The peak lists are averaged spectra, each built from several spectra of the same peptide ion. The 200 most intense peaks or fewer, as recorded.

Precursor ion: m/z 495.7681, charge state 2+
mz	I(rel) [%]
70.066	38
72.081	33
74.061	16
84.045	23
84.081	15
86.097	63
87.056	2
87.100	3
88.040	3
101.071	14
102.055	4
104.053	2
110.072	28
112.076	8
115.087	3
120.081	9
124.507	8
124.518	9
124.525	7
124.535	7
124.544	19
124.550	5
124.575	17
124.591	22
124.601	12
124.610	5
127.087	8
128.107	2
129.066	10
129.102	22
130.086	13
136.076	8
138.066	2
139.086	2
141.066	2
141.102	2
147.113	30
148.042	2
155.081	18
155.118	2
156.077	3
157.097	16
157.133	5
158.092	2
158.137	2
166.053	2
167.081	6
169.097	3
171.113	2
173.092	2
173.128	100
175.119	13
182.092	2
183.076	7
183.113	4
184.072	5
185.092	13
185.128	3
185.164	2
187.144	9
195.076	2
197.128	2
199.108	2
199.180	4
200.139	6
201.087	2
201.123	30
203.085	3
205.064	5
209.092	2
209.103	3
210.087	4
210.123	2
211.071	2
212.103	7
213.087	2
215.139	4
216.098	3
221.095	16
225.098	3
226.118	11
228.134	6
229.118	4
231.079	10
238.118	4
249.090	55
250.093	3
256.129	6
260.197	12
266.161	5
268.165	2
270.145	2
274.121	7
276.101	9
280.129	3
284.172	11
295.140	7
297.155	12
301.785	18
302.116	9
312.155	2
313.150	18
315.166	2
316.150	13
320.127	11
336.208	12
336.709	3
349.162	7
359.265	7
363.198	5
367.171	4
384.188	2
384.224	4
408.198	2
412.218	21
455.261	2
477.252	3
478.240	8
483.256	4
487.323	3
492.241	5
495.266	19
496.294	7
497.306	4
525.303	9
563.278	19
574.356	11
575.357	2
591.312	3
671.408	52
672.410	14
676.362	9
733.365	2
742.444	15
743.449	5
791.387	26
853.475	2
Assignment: M[Oxidation]TAPSQVLK (confidence 99%)
Formula: C42H75N11O14S
Bond coverage: 7 of 8
Protein's organism: Escherichia coli
Order not shown by the fragments: M1-T2
Identified fragments: imm P = 70.07, imm V = 72.08, imm T = 74.06, imm Q-NH3 = 84.05, imm K-NH3 = 84.08, imm L/I = 86.10, imm L/I 13C = 87.10, imm Q = 101.07, imm M = 104.05, y1-H2O = 129.10, y1-NH3 = 130.09, y1 = 147.11, b2-CH4SO = 185.09, a2 = 221.10, b2-H2O = 231.08, b2 = 249.09, b2 13C = 250.09, b3-CH4SO = 256.13, y2 = 260.20, int. TAP = 270.15, int. PSQ-H2O = 295.14, int. SQV-H2O = 297.16, b3-H2O = 302.12, int. PSQ = 313.15, int. SQV = 315.17, b3 = 320.13, y6 2+ = 336.21, y6 2+ 13C = 336.71, y3 = 359.27, int. APSQ = 384.19, int. PSQV = 412.22, y4 = 487.32, int. PSQVL = 525.30, y5 = 574.36, y5 13C = 575.36, y6 = 671.41, y6 13C = 672.41, y7 = 742.44, y7 13C = 743.45

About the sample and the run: The origin of the sample is Escherichia coli. Dissociation method: HCD.